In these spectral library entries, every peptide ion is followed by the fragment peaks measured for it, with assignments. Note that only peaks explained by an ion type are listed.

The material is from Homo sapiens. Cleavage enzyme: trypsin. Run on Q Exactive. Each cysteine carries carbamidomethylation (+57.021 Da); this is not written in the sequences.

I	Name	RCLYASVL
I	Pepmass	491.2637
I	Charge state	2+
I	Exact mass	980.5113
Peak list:
- 850.42 = 28 [b(7)]
- 822.43 = 51 [a(7)]
- 751.36 = 50 [b(6)]
- 733.34 = 77 [b(6)-H2O]
- 664.32 = 23 [b(5)]
- 593.29 = 24 [b(4)]
- 430.22 = 10 [b(3)]
- 231.17 = 9 [y(2)]
- 136.08 = 100 [Y immonium]
- 132.10 = 48 [y(1)]
$$$$
Probability: 98%